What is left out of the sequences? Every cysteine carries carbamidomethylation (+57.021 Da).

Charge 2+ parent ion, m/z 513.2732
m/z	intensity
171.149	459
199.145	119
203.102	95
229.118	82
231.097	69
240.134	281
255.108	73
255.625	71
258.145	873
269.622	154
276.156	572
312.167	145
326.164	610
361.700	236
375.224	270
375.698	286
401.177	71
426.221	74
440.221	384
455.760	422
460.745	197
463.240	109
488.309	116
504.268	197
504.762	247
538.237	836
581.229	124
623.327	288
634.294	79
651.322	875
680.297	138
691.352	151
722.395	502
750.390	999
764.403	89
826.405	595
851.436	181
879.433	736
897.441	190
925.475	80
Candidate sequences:
- DREHLVEK, 0.99
Calculated mass: 1024.5302 Da; Mass error: +1.6 ppm; Bond coverage: 6 of 7; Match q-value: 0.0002; Protein: Ketol-acid reductoisomerase (NADP(+)) (ilvC, O67289); Residues: 308-315; Organism: Aquifex aeolicus
Interpreted peaks: 276.156: y2 +EK | 375.224: y3 +V | 488.309: y4 +L | 455.760: y7^2+ +REH | 401.177: b3 +DRE | 538.237: b4 +H | 269.622: b4^2+ | 651.322: b5 +L | 326.164: b5^2+ | 750.390: b6 +V | 375.698: b6^2+ | 879.433: b7 +E | 440.221: b7^2+ | 258.145: y2-H2O | 255.108: b2-NH3 | 634.294: b5-NH3 | 623.327: a5 | 722.395: a6 | 851.436: a7 | 504.268: parent-H2O^2+ | 504.762: parent-NH3^2+ | 229.118: int. VE

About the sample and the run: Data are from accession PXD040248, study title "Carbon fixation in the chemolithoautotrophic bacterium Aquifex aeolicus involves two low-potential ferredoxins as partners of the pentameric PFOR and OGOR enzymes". Species sampled: Aquifex aeolicus. Conditions of this sample: strain: VF5; material: cells; medium: SME mineral medium with H2/CO2 and thiosulfate; time: late exponential phase; extract: soluble fraction. The digestion used trypsin. Setup: Q Exactive, HCD.